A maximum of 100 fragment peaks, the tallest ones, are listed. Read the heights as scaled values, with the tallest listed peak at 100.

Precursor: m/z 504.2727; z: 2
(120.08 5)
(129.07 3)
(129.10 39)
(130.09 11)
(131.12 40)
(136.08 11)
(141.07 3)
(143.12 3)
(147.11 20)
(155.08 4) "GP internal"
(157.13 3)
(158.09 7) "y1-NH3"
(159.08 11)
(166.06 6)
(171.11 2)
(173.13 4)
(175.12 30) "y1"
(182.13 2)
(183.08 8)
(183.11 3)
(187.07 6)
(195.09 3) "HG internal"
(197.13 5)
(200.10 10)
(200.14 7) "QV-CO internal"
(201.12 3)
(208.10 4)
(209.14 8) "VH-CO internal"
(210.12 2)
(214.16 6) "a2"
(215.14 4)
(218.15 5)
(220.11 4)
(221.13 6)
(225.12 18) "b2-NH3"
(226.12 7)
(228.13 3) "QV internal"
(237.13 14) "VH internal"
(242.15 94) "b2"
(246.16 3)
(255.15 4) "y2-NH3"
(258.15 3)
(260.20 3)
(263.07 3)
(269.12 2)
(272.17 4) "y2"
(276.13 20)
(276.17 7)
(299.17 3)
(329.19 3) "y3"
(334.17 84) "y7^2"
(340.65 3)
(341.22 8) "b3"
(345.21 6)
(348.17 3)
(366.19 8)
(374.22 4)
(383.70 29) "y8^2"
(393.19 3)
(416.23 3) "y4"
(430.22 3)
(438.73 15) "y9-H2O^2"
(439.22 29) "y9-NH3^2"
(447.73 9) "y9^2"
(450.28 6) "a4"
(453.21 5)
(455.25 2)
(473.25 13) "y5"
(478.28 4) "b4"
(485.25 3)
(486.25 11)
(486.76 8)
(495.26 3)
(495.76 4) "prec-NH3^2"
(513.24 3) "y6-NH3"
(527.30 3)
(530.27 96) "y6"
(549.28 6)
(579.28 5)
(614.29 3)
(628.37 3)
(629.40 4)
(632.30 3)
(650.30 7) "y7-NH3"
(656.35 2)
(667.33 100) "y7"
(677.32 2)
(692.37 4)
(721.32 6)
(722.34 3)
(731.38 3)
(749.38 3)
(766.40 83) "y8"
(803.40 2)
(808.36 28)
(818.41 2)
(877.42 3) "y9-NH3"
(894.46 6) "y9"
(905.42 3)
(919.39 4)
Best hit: LQVHGGSGPR (99%)
Calculated mass: 1006.5308 Da; Error: +0.0 ppm; Backbone bonds with an ion: 9 of 9

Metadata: Sample details: strain: H9c2. Cleavage enzyme: trypsin. Acquired with HCD fragmentation.